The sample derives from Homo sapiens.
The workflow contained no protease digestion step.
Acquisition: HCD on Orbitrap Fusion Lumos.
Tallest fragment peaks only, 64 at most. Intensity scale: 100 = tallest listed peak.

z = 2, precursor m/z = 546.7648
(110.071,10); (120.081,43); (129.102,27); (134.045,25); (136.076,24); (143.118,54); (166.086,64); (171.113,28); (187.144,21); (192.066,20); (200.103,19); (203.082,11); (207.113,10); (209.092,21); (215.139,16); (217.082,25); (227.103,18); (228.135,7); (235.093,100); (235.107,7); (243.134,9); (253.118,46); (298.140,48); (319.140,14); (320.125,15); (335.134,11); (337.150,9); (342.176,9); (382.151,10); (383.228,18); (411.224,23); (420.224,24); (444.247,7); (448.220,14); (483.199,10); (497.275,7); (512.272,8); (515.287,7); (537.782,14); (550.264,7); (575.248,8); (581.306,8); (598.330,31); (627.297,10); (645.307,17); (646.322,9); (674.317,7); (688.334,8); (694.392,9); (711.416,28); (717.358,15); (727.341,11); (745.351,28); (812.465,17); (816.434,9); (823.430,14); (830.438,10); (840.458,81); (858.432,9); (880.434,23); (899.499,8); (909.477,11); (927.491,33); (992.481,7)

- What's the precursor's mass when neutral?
  In daltons, 1091.515, from (m/z − 1.00728) × 2.

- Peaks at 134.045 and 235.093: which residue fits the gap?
  With a residue mass of 101.048, threonine (T) matches the gap of 101.048.

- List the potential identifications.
  GLGGYPEAITD
Probability: 0.99
Close rivals: none

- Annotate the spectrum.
  134.045 = y1, 235.093 = y2, 645.307 = y6, 171.113 = b2, 228.135 = b3, 448.220 = b5, 674.317 = b7, 745.351 = b8, 858.432 = b9, 217.082 = y2-H2O, 627.297 = y6-H2O, 727.341 = b8-H2O, 143.118 = a2, 420.224 = a5, 646.322 = a7, 717.358 = a8, 830.438 = a9, 298.140 = internal PEA, 411.224 = internal PEAI, 512.272 = internal PEAIT, 136.076 = imm Y
Apparently also in the isolation window: QARIEIESF, charge 2, m/z 546.79; its peaks: 166.086 = y1, 200.103 = b2, 253.118 = y2, 598.330 = b5, 711.416 = b6, 840.458 = b7, 927.491 = b8